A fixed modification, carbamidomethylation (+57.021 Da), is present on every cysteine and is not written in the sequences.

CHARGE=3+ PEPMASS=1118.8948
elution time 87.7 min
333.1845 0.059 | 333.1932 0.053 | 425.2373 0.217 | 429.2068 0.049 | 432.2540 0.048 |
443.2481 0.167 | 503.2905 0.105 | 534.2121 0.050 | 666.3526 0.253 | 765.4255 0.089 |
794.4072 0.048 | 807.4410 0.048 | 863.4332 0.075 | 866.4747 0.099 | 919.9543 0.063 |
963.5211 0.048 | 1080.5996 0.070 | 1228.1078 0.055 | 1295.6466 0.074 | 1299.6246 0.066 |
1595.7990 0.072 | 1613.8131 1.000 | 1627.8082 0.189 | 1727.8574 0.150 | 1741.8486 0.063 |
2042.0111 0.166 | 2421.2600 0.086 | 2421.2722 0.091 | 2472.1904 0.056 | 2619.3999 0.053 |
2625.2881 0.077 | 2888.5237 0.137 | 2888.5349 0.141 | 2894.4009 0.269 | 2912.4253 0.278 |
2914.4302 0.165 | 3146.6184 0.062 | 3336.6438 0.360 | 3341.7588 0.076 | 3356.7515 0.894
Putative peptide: ELTVPGSQSEATISNLNPGTDYTITVYAVTGR - fairly high, 90%
Monoisotopic mass: 3353.6627 Da; Precursor error: -0.0 ppm; Share of listed intensity explained: 58%; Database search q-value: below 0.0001; Precursor neutral mass: 3353.663 Da; Residues the ladder does not order: E1-V4, P5-I13, S14-L16, P18-Y22, T23-I24, T30-R32
Labelled peaks:
333.1845 0.059 y3 | 333.1932 0.053 none | 425.2373 0.217 b4-H2O | 429.2068 0.049 int. SNLN | 432.2540 0.048 y4 |
443.2481 0.167 b4 | 503.2905 0.105 y5 | 534.2121 0.050 none | 666.3526 0.253 y6 | 765.4255 0.089 y7 |
794.4072 0.048 b8-H2O | 807.4410 0.048 none | 863.4332 0.075 none | 866.4747 0.099 y8 | 919.9543 0.063 none |
963.5211 0.048 none | 1080.5996 0.070 y10 | 1228.1078 0.055 none | 1295.6466 0.074 b13-H2O | 1299.6246 0.066 none |
1595.7990 0.072 y15-H2O | 1613.8131 1.000 y15 | 1627.8082 0.189 b16 | 1727.8574 0.150 y16 | 1741.8486 0.063 b17 |
2042.0111 0.166 y19 | 2421.2600 0.086 none | 2421.2722 0.091 none | 2472.1904 0.056 b24-NH3 | 2619.3999 0.053 none |
2625.2881 0.077 none | 2888.5237 0.137 none | 2888.5349 0.141 none | 2894.4009 0.269 y28-H2O | 2912.4253 0.278 y28 |
2914.4302 0.165 none | 3146.6184 0.062 none | 3336.6438 0.360 none | 3341.7588 0.076 none | 3356.7515 0.894 none

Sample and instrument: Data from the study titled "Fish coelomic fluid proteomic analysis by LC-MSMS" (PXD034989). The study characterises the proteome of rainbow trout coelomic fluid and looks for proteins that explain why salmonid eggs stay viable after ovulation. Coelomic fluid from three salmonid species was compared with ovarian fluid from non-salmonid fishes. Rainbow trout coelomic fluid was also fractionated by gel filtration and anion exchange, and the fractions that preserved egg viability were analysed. Cleavage enzyme: trypsin. Spectrometer: timsTOF Pro.